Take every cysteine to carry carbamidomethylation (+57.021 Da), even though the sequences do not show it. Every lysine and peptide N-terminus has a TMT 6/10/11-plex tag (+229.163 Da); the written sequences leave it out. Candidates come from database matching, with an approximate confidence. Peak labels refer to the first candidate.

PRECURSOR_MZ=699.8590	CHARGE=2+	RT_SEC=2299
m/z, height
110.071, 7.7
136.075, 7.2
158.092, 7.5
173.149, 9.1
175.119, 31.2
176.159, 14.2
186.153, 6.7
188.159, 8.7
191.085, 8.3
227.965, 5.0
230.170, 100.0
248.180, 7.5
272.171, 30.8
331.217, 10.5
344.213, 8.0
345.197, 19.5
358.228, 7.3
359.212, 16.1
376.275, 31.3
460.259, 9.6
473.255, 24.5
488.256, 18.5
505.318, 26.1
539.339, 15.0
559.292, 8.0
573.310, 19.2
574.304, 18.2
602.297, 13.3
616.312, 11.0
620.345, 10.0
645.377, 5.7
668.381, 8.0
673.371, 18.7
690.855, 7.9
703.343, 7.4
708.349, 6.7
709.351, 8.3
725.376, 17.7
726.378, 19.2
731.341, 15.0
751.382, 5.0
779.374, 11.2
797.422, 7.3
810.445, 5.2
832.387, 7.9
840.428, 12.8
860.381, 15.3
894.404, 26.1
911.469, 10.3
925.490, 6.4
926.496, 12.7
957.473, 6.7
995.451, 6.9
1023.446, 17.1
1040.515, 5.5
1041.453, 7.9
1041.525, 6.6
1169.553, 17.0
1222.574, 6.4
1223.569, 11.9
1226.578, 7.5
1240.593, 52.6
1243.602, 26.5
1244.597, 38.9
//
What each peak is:
376.28  y1+ +K
505.32  y2+ +E
620.35  y3+ +D
840.43  y5+ +GY
911.47  y6+ +A
1040.52  y7+ +E
359.21  b1+ +E
488.26  b2+ +E
559.29  b3+ +A
616.31  b4+ +G
779.37  b5+ +Y
894.40  b6+ +D
1023.45  b7+ +E
331.22  a1+
460.26  a2+
751.38  a5+
995.45  a7+
690.86  p-H2O++
136.08  Y immonium
230.17  cleaved tag
1041.53  y7+ M+1
Ranked matches:
1. EEAGYDEK (99%)
Modified residues: only the fixed ones; Elemental formula: C55[13C]8H97N11[15N]2O22; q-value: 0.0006

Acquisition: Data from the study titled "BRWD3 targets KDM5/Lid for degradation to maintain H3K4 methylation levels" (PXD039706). The analysed material came from Drosophila melanogaster. Conditions of this sample: material: embryos; time: 18-24 h after egg laying; extract: anti-HA immunoprecipitation; mixed conditions: BRWD3-HA IP and Oregon-R control IP, 3 replicates each. Digested with trypsin. The instrument in this experiment was Orbitrap Fusion; ions were fragmented by HCD.